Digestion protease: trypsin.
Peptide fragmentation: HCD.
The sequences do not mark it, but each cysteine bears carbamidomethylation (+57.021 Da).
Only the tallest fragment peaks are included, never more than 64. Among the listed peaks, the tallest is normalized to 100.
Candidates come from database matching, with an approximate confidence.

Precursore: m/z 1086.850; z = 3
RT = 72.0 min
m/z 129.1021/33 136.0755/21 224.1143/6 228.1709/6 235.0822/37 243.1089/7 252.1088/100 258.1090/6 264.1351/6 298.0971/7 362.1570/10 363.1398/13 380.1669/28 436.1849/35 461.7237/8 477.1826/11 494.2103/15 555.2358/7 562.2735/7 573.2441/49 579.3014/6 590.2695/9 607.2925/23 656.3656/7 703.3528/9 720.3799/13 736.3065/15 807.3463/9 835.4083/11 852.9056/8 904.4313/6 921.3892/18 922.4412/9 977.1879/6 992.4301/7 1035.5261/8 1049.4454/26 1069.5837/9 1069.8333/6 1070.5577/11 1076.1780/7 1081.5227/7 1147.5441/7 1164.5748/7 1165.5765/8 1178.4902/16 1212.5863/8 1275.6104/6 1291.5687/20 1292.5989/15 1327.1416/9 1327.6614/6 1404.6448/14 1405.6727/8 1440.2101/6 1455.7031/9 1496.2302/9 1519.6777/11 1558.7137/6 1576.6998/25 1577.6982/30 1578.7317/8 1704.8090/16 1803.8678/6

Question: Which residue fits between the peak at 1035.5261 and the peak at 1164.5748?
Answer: Measured gap 129.0487 versus residue mass 129.0426: a match to glutamate (E).

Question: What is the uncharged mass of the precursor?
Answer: Taking the proton mass 1.00728 off the m/z and then multiplying by 3 gives 3257.528 Da.

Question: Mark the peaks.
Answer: [(129.10, "y1-18"), (136.08, "Y immonium"), (224.11, "a2"), (228.17, "int VK"), (235.08, "b2-17"), (243.11, "int QN"), (252.11, "b2"), (258.11, "int EQ"), (298.10, "int HC"), (362.16, "b3-18"), (363.14, "b3-17"), (380.17, "b3"), (436.18, "y3"), (461.72, "b8^2"), (477.18, "b4-17"), (494.21, "b4"), (555.24, "y4-18"), (573.24, "y4"), (579.30, "a5"), (590.27, "b5-17"), (607.29, "b5"), (703.35, "b6-17"), (720.38, "b6"), (736.31, "y5"), (807.35, "y6"), (835.41, "b7"), (852.91, "y15^2"), (904.43, "b8-18"), (921.39, "y7"), (922.44, "b8"), (992.43, "y8"), (1035.53, "b9"), (1049.45, "y9"), (1147.54, "b10-17"), (1164.57, "b10"), (1165.58, "b10 13C"), (1178.49, "y10"), (1212.59, "y21^2"), (1275.61, "b11-17"), (1291.57, "y11"), (1292.60, "b11"), (1404.64, "y12"), (1440.21, "y25^2"), (1455.70, "b12"), (1519.68, "y13"), (1558.71, "y14-18"), (1576.70, "y14"), (1577.70, "y14 13C"), (1704.81, "y15"), (1803.87, "y16")]

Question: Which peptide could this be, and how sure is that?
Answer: NHQNLLDSLEQYVKGDLLEGANAYHCEK
Probability correct: 99%
Could also be: none found